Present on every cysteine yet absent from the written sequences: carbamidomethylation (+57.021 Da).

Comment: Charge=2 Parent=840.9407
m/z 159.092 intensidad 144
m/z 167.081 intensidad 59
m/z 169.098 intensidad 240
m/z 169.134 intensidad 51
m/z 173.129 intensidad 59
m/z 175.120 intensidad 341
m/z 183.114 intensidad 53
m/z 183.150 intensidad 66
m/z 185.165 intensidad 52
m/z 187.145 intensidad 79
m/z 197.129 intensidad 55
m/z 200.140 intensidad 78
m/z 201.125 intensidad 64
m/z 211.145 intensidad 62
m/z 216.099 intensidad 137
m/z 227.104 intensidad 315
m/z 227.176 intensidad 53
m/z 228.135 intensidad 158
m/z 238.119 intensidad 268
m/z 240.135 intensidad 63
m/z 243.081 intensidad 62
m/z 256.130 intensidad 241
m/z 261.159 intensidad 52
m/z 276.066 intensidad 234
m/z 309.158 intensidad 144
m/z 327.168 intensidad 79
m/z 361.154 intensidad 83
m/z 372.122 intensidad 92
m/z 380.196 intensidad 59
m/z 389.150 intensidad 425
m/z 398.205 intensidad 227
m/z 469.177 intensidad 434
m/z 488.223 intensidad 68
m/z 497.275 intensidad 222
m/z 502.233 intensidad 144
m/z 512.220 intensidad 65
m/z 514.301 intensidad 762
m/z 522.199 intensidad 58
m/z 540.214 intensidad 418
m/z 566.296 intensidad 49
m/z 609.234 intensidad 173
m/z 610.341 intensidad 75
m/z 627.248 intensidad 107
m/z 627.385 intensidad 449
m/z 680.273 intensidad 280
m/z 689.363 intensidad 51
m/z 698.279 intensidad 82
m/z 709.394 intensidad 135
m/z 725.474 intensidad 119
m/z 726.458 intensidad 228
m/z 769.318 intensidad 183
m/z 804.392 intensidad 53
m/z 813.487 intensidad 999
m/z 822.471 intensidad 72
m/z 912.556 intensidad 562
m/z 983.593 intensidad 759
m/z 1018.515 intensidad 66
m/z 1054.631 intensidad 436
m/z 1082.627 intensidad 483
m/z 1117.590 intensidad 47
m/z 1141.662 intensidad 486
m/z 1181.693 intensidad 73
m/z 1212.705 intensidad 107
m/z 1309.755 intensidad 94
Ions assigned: 169.098: int. PA, 175.120: y1, 183.150: int. LP-28, 211.145: int. LP, 227.104: int. EP, 238.119: int. PAS-18, 243.081: b2, 256.130: int. PAS, 327.168: int. PASA, 372.122: b3, 398.205: int. PASAA, 469.177: b4, 497.275: y4-17, 512.220: a5, 514.301: y4, 522.199: b5-18, 540.214: b5, 609.234: b6-18, 627.248: b6, 627.385: y5, 680.273: b7-18, 698.279: b7, 726.458: y6, 769.318: b8, 813.487: y7, 912.556: y8, 983.593: y9, 1054.631: y10, 1141.662: y11, 1212.705: y12, 1309.755: y13
Peptide call: (pyro)-QMEPASAAVSVLPLER
Est. probability: 0.90
Calculated mass: 1679.8553 Da; Mass error: +6.9 ppm; Backbone bonds with an ion: 12 of 15; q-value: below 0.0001; Residues whose order the peaks leave open: Q1-M2, P13-E15
Probably co-isolated: SQYSLNLDSILVHGNVLSAEVVTIDAADEKR [z=4] - 216.099: b2, 689.363: y6, 804.392: y7, 1018.515: y9, 1117.590: y10

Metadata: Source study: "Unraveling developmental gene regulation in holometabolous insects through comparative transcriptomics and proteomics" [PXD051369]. The sample was sourced from Bombyx mori. Sample conditions: material: whole animal; time: pupa, day 3 post-pupation; stage: pupa. Cleaved with trypsin. How were the spectra acquired? On Orbitrap Exploris 480, using HCD.